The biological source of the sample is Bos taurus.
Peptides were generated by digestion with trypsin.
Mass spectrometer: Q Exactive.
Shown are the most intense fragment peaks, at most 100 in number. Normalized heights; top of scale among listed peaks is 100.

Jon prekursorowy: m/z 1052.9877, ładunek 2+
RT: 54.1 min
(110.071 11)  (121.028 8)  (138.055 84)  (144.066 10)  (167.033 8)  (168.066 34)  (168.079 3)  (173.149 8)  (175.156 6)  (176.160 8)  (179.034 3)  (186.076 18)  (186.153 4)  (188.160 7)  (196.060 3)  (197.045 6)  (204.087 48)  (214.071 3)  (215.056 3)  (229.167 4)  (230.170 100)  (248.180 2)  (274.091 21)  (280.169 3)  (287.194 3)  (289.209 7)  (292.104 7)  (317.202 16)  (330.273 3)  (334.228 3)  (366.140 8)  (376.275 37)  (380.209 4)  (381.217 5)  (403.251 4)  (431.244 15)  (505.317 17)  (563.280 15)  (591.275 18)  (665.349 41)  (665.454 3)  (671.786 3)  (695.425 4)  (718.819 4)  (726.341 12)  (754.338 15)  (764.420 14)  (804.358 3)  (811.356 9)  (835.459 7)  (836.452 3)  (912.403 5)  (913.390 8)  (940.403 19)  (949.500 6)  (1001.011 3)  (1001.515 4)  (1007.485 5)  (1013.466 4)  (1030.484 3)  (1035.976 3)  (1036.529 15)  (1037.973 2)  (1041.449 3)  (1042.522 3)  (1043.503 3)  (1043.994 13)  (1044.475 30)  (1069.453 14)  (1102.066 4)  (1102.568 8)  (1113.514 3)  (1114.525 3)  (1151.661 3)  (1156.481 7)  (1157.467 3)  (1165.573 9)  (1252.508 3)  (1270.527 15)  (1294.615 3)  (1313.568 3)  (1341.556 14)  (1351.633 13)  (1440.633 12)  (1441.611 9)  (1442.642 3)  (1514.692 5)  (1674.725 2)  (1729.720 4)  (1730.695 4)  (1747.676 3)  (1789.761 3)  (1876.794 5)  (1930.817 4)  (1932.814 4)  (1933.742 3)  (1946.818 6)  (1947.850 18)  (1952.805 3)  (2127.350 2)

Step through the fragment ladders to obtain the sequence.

The precursor ion at m/z 1052.9877 carries charge 2+, so its neutral mass is 2103.961 Da.

From the C-terminus, the y series, with water plus one proton (19.018) as its origin:
y1 376.275: +357.257 = K(+229.16)
y2 505.317: +129.042 = E
y3 665.349: +160.032 = C(+57.02)
y4 764.420: +99.071 = V
y5 835.459: +71.039 = A
y6 949.500: +114.041 = N
y7 1036.529: +87.029 = S
y8 1165.573: +129.044 = E
y9 1294.615: +129.042 = E
y10 1351.633: +57.018 = G
y11 1514.692: +163.059 = Y
y12 1674.725: +160.033 = C(+57.02)
Last y ion to whole peptide (MH+): 430.24 = possibly N + S, after taking off the terminal +229.16 (order not shown)

The b series goes from the N-terminus, and its starting value is a proton (1.007):
b1 317.202: +316.195 = S with the terminal +229.16
b2 431.244: +114.042 = N
b3 591.275: +160.031 = C(+57.02)
b4 754.338: +163.063 = Y
b5 811.356: +57.018 = G
b6 940.403: +129.047 = E
b7 1069.453: +129.050 = E
b8 1156.481: +87.028 = S
b9 1270.527: +114.046 = N
b10 1341.556: +71.029 = A
b11 1440.633: +99.077 = V
b13 1729.720: +289.087 = possibly C(+57.02) + E (order not shown)
Gap from the last b ion to MH+ - H2O: 357.24 = K(+229.16)

Matched to (+229.16)-SNC(+57.02)YGEESNAVC(+57.02)EK(+229.16), 2103.961 Da calc.

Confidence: confident, 99%
Annotated peaks: 230.170 (intact tag), 289.209 (a1), 317.202 (b1), 376.275 (y1), 403.251 (a2), 431.244 (b2), 505.317 (y2), 563.280 (a3), 591.275 (b3), 665.349 (y3), 726.341 (a4), 754.338 (b4), 764.420 (y4), 811.356 (b5), 835.459 (y5), 912.403 (a6), 940.403 (b6), 949.500 (y6), 1036.529 (y7), 1041.449 (a7), 1043.994 (precursor-H2O^2+), 1044.475 (precursor-NH3^2+), 1069.453 (b7), 1156.481 (b8), 1165.573 (y8), 1252.508 (b9-H2O), 1270.527 (b9), 1294.615 (y9), 1313.568 (a10), 1341.556 (b10), 1351.633 (y10), 1440.633 (b11), 1514.692 (y11), 1674.725 (y12), 1729.720 (b13)